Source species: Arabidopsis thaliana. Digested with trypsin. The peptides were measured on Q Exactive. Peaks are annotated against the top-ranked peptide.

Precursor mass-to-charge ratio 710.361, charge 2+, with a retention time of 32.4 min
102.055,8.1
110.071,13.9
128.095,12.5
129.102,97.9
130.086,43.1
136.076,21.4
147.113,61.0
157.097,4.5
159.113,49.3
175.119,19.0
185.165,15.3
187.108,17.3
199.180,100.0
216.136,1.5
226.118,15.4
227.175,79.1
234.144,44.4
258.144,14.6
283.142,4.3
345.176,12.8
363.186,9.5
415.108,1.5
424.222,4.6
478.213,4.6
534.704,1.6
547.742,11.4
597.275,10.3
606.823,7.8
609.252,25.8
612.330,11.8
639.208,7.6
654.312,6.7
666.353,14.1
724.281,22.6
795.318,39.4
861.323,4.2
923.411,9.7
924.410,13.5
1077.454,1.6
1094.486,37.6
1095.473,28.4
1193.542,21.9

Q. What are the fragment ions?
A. 199.180 a2, 129.102 y1-H2O, 227.175 b2, 147.113 y1, 234.144 y2, 130.086 y1-NH3, 795.318 y7, 1094.486 y10, 609.252 y5, 724.281 y6, 1193.542 y11, 345.176 y3-H2O, 547.742 y10 2+, 597.275 y11 2+, 923.411 y8, 363.186 y3, 102.055 Imm-E, 478.213 y4, 157.097 internal VG, 1077.454 y10-NH3, 216.136 y2-H2O

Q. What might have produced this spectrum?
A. ILVGNKADMDESK
Assignment confidence: near certain
Not ruled out: none close